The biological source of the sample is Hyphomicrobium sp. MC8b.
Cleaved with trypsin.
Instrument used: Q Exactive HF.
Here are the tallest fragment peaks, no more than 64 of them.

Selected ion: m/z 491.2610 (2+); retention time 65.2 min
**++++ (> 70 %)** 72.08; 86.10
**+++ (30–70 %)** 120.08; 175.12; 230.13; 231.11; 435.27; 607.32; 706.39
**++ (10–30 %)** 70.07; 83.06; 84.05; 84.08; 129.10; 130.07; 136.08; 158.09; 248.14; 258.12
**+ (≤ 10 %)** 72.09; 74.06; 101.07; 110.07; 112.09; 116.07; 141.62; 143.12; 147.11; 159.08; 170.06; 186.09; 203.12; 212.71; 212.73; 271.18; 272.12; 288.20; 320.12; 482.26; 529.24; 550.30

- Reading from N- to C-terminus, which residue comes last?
  It is arginine (R).

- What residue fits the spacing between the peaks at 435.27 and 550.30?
  Gap: 115.03 | Match: aspartate (D) | Residue mass: 115.03

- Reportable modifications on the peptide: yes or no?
  No modifications to list.

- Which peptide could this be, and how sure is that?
  QFVGDFLR (prob. 98%)

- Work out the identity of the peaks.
  175.12 is y1, 288.20 is y2, 435.27 is y3, 550.30 is y4, 607.32 is y5, 706.39 is y6, 158.09 is y1-NH3, 271.18 is y2-NH3, 258.12 is b2-H2O, 529.24 is b5-H2O, 101.07 is a1, 248.14 is a2, 482.26 is precursor-H2O++, 272.12 is internal VGD, 320.12 is internal GDF, 72.08 is V immonium, 84.05 is Q-NH3 immonium, 86.10 is L/I immonium, 112.09 is R-NH3 immonium, 120.08 is F immonium

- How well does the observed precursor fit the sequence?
  theoretical_mz=491.2613; error=-0.5 ppm.

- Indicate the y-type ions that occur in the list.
  y1, y2, y3, y4, y5 and y6.

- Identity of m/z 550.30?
  The peak at m/z 550.30 belongs to y4, i.e. the last 4 residues (DFLR), charge 1+.